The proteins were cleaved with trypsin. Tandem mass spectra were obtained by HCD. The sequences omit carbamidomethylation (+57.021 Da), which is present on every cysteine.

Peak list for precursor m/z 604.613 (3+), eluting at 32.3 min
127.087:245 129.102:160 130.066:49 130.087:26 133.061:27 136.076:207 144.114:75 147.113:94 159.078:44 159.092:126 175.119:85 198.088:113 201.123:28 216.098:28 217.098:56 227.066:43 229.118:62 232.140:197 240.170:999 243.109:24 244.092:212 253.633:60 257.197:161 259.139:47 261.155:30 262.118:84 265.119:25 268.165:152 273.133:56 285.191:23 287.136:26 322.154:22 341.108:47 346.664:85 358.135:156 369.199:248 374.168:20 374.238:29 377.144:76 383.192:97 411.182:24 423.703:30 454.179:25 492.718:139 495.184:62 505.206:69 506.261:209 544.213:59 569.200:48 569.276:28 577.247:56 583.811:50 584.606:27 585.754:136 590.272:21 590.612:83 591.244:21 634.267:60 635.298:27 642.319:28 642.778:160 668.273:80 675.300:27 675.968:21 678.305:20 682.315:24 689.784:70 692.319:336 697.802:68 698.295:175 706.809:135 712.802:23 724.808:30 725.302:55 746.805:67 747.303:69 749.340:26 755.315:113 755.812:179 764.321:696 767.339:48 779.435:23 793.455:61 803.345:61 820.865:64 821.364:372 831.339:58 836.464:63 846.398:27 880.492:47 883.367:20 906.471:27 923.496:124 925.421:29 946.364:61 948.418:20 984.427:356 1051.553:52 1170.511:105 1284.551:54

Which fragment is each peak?
175.119 y1+, 232.140 y2+, 369.199 y3+, 506.261 y4+, 253.633 y4++, 635.298 y5+, 692.319 y6+, 346.664 y6++, 821.364 y7+, 411.182 y7++, 984.427 y8+, 492.718 y8++, 1170.511 y9+, 585.754 y9++, 1284.551 y10+, 642.778 y10++, 706.809 y11++, 764.321 y12++, 820.865 y13++, 285.191 b2+, 642.319 b5+, 675.300 y6-NH3+, 803.345 y7-H2O+, 577.247 y9-NH3++, 634.267 y10-NH3++, 697.802 y11-H2O++, 698.295 y11-NH3++, 755.315 y12-H2O++, 755.812 y12-NH3++, 268.165 b2-NH3+, 383.192 b3-NH3+, 144.114 a1+, 257.197 a2+, 201.123 int(ID-CO), 216.098 int(DQ-CO), 229.118 int(ID), 243.109 int(QN), 244.092 int(DQ), 358.135 int(DQN), 544.213 int(DQNW), 136.076 imm(Y), 159.092 imm(W)

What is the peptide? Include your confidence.
- [Carbamyl]-KIDQNWYEGEHHGR 99%

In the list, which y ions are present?
y1, y2, y3, y4, y5, y6, y7, y8, y9, y10, y11, y12 and y13.

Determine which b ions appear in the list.
b2 and b5.

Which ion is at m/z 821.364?
Ion: y7+. m/z: 821.364. Corresponds to the last 7 residues (EGEHHGR), charge 1+.